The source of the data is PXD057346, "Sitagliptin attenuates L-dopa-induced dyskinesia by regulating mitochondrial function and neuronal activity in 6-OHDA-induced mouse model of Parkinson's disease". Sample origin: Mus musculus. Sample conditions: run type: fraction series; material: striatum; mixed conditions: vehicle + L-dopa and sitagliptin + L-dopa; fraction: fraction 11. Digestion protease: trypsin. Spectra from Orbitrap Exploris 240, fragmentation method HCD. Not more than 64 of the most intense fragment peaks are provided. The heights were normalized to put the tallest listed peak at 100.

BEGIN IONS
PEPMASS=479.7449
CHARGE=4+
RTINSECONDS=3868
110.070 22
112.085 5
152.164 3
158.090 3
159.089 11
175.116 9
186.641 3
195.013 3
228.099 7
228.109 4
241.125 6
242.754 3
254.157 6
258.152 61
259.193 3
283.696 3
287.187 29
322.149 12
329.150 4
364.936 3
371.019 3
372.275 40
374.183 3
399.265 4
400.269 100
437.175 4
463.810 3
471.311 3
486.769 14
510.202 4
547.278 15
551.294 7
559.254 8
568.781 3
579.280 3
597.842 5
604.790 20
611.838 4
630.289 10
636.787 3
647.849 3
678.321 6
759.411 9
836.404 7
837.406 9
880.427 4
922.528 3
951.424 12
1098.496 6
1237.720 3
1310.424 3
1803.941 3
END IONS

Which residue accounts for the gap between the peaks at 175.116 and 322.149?
The interval measures 147.033 and matches methionine (M) with oxidation, residue mass 147.035.

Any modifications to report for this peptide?
Reportable modification: yes; a TMT 6/10/11-plex tag on the N-terminus and oxidation on M13.

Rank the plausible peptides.
#1 (+229.16)-GLPFDGRIHAWDM(+15.99)R | 99%

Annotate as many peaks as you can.
b2 400.27, y2-CH4SO 258.15, a2 372.28, b1 287.19, imm(H) 110.07, y10-CH4SO(2+) 604.79, y9-CH4SO(2+) 547.28, b7(2+) 486.77, y2 322.15, imm(W) 159.09, y5-CH4SO 630.29, y1 175.12, b5 759.41, y4-CH4SO 559.25, imm(R-NH3) 112.09, y3 437.18, y7-CH4SO 880.43, int(DGR) 329.15, b9(2+) 611.84, int(HAWD) 510.20, a1 259.19, y10(2+) 636.79, y1-NH3 158.09, y9(2+) 579.28

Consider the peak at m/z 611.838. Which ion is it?
The ion observed at m/z 611.838 is b9(2+). It represents the first 9 residues (GLPFDGRIH), charge 2+.